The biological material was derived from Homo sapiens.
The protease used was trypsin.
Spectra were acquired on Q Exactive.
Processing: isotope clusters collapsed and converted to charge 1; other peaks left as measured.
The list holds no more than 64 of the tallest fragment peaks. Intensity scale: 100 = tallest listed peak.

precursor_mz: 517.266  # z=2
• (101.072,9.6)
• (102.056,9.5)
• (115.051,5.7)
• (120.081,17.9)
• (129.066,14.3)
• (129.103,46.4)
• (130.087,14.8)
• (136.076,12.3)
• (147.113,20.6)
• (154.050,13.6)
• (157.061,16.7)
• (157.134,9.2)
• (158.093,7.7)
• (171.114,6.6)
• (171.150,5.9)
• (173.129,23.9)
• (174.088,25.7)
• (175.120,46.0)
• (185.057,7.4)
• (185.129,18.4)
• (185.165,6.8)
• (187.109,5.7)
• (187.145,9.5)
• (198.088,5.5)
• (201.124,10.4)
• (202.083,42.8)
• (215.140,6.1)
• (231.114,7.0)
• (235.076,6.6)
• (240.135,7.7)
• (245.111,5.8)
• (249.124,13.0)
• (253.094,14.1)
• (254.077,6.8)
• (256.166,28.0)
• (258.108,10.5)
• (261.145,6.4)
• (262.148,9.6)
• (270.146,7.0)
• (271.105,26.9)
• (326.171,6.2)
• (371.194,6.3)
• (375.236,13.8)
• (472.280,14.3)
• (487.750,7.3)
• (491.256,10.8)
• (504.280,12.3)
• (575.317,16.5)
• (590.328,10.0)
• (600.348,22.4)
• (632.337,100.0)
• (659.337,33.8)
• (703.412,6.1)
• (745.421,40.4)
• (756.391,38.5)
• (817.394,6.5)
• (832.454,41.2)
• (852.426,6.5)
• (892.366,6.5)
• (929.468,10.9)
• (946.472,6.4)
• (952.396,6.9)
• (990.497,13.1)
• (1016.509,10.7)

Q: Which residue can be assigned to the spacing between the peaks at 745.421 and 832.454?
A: Measured gap 87.033 versus residue mass 87.032: a match to serine (S).

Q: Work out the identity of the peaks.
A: 175.12 [y1 +R], 262.15 [y2 +S], 375.24 [y3 +L], 504.28 [y4 +E], 575.32 [y5 +A], 632.34 [y6 +G], 745.42 [y7 +L], 832.45 [y8 +S], 202.08 [b2 +NS], 158.09 [y1-NH3], 185.06 [b2-NH3], 271.11 [b3-H2O], 174.09 [a2], 258.11 [internal-GAE], 371.19 [internal-LGAE], 102.06 [immonium E]

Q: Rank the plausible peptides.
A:
#1 NSSLGAELSR - almost certain, 99%

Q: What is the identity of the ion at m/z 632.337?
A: The peak at m/z 632.337 belongs to y6, i.e. the last 6 residues (GAELSR), charge 1+.

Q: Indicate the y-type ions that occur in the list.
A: y1, y2, y3, y4, y5, y6, y7 and y8.

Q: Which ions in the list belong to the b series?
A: b2.